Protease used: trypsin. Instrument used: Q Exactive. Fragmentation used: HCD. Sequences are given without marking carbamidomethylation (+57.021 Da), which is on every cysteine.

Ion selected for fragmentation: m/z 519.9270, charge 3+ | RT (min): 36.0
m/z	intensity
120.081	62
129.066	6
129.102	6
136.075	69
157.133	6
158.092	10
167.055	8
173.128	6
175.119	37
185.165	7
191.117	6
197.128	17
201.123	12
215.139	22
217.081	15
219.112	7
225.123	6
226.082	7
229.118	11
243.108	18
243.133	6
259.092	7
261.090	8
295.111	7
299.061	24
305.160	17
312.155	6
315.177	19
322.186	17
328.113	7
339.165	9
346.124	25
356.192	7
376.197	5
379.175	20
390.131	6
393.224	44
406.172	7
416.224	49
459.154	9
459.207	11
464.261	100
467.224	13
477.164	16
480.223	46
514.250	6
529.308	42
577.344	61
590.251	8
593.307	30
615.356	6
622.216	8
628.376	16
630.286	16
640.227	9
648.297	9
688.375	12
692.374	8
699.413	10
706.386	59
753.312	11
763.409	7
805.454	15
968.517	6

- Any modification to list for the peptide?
  Yes, this peptide has oxidation on M12.

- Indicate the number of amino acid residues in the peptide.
  It contains 13 residues.

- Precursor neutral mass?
  Taking the proton mass 1.00728 off the m/z and then multiplying by 3 gives 1556.759 Da.

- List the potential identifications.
  EINQYFAVLTGM[Oxidation]R
Posterior probability: 99%
Competing matches: none

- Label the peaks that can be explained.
  F immonium	120.081
Y immonium	136.075
y1-NH3	158.092
y1	175.119
a2	215.139
b2-H2O	225.123
b2	243.133
y3-CH4SO	315.177
b3-H2O	339.165
INQ internal	356.192
y3	379.175
NQY internal	406.172
y4-CH4SO	416.224
b4-H2O	467.224
y4	480.223
precursor-NH3^3+	514.250
y5-CH4SO	529.308
y5	593.307
y6-CH4SO	628.376
b5-H2O	630.286
b5	648.297
y6	692.374
y7-CH4SO	699.413
y7	763.409

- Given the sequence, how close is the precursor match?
  The deviation from the calculated m/z of 519.9292 is -4.2 ppm.

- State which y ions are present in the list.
  y1, y3, y4, y5, y6 and y7.